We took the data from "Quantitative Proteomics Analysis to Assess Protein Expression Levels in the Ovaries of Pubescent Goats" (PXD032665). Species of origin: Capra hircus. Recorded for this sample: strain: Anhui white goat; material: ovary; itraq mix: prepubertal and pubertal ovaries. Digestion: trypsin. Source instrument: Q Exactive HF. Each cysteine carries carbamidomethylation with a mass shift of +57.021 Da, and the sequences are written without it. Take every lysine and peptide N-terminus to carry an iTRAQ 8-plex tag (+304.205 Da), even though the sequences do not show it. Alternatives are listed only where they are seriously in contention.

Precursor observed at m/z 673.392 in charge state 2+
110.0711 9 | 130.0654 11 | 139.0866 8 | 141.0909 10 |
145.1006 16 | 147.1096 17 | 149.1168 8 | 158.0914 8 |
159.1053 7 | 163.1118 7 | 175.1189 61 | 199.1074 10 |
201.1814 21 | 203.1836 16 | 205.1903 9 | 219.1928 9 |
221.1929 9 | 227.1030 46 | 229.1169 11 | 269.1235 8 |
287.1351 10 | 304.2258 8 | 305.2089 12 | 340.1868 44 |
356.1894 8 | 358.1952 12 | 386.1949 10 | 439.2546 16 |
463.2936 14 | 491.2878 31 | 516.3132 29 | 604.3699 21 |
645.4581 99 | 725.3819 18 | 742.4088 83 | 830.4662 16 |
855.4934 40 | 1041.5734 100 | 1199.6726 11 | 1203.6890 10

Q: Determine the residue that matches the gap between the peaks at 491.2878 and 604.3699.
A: They sit 113.0821 apart, and that matches leucine or isoleucine (L/I) (residue mass 113.0841).

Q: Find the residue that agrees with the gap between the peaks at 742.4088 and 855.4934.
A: Subtraction gives 113.0846, which matches the residue mass of leucine or isoleucine (L/I) (113.0841).

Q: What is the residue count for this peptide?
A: Peptide length = 8 residues.

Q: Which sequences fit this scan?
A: WLPELVER
Estimated confidence: 0.98
Other candidates: none

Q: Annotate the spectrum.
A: 158.0914 = y1-NH3, 175.1189 = y1, 287.1351 = y2-NH3, 340.1868 = LPE internal, 439.2546 = PELV internal, 463.2936 = a1, 491.2878 = b1, 516.3132 = y4, 604.3699 = b2, 725.3819 = y6-NH3, 742.4088 = y6, 830.4662 = b4, 855.4934 = y7

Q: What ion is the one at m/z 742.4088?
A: m/z 742.4088, ion y6, the last 6 residues (PELVER), charge 1+.

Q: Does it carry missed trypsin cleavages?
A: Missed sites: 0.

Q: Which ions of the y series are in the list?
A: y1, y4, y6 and y7.